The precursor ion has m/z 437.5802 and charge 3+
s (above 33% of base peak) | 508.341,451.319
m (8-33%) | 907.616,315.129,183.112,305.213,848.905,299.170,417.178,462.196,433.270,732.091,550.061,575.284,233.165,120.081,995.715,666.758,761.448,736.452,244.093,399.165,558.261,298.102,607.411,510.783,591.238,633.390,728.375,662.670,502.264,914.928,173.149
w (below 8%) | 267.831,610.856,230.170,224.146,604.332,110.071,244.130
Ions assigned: y1 +K(tmtpro) at 451.32, y2 +G at 508.34, y3 +V at 607.41, y4 +E at 736.45, b3 +ANE at 315.13, b4 +F at 462.20, b5 +L at 575.28, b3-NH3 at 298.10, b5-NH3 at 558.26, internal NE at 244.09, immonium F at 120.08, whole tag at 305.21
Best hit: ANEFLEVGK(tmtpro)
Match confidence: 0.99
Competing matches: none close
Mods: a TMTpro tag on K9
Theoretical neutral mass: 1309.7203 Da
Precursor error: -1.1 ppm
Share of listed intensity explained: 46%
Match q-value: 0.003
Order taken from the database: A1-E3

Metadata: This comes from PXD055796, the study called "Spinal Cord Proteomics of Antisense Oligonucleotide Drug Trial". Sample organism: Homo sapiens. Sample conditions: run type: fraction series; material: spinal cord tissue; extract: high-pH reversed-phase peptide fraction; fraction: 55. Protein digestion was performed with trypsin. Instrument: Orbitrap Astral (fragmentation by HCD).